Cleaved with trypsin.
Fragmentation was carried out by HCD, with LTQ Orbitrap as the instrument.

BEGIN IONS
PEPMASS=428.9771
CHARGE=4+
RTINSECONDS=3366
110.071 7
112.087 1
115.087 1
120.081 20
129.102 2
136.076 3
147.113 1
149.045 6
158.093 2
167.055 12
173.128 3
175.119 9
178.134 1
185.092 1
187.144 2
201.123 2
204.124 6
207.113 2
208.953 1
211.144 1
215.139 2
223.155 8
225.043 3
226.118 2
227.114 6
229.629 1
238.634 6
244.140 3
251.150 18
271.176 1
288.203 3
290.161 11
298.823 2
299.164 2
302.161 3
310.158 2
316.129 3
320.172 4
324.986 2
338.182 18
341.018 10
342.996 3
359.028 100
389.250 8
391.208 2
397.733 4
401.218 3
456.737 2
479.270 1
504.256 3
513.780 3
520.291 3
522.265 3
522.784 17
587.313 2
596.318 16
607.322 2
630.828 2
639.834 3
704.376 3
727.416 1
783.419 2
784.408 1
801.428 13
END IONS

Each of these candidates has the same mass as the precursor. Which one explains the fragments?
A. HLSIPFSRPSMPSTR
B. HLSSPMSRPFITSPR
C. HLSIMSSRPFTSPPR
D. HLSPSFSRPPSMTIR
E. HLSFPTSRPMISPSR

Choice D (HLSPSFSRPPSMTIR). b and y ions matched to peaks: 3 for A, 5 for B, 9 for C, 16 for D and 3 for E.

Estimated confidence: 0.99
Identified fragments: immonium H 110.071; immonium R-NH3 112.087; immonium F 120.081; y1-NH3 158.093; LS-CO internal 173.128; y1 175.119; SP internal 185.092; TI-CO internal 187.144; LS internal 201.123; TI internal 215.139; a2 223.155; SR internal 244.140; b2 251.150; y2-NH3 271.176; y2 288.203; b3-H2O 320.172; b3 338.182; y3 389.250; FSR internal 391.208; y7++ 401.218; b8++ 456.737; y8++ 479.270; b5-H2O 504.256; y9-H2O++ 513.780; y4 520.291; b5 522.265; y9++ 522.784; y10-H2O++ 587.313; y10++ 596.318; y5 607.322; y11-H2O++ 630.828; y11++ 639.834; y6 704.376; y7-H2O 783.419; y7-NH3 784.408; y7 801.428